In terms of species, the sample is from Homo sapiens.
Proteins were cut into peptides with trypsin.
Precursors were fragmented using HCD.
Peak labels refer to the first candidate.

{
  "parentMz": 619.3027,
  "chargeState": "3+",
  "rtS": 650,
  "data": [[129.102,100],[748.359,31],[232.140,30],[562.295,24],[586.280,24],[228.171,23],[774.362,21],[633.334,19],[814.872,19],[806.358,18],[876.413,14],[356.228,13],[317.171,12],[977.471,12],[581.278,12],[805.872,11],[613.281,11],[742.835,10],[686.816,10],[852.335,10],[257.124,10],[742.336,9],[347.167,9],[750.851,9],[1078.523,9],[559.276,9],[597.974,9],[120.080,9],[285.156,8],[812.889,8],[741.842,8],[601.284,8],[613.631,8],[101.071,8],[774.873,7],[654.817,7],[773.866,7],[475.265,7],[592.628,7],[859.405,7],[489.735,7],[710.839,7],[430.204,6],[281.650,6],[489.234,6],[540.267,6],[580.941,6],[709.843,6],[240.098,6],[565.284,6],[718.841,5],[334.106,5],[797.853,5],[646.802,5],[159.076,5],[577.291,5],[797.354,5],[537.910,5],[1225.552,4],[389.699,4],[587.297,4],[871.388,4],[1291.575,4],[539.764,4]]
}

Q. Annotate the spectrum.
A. [(232.140, "y2"), (347.167, "y3"), (475.265, "y4"), (562.295, "y5"), (281.650, "y5^2+"), (633.334, "y6"), (317.171, "y6^2+"), (748.359, "y7"), (876.413, "y8"), (977.471, "y9"), (489.234, "y9^2+"), (1078.523, "y10"), (539.764, "y10^2+"), (1225.552, "y11"), (613.281, "y11^2+"), (686.816, "y12^2+"), (750.851, "y13^2+"), (814.872, "y14^2+"), (586.280, "y15^3+"), (228.171, "b2"), (356.228, "b3"), (389.699, "b6^2+"), (812.889, "b14^2+"), (859.405, "y8-NH3"), (430.204, "y8-NH3^2+"), (581.278, "y11-CH4SO^2+"), (654.817, "y12-CH4SO^2+"), (718.841, "y13-CH4SO^2+"), (741.842, "y13-H2O^2+"), (742.336, "y13-NH3^2+"), (805.872, "y14-H2O^2+"), (806.358, "y14-NH3^2+"), (597.974, "precursor-CH4SO^3+"), (613.631, "precursor-NH3^3+"), (159.076, "internal AS"), (257.124, "internal QQ"), (101.071, "Q immonium"), (120.080, "F immonium"), (489.735, "y9^2+ iso1"), (742.835, "y13-NH3^2+ iso1")]

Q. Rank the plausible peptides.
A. VKQQFM(+15.99)TTQDASKDGR
Confidence: 0.99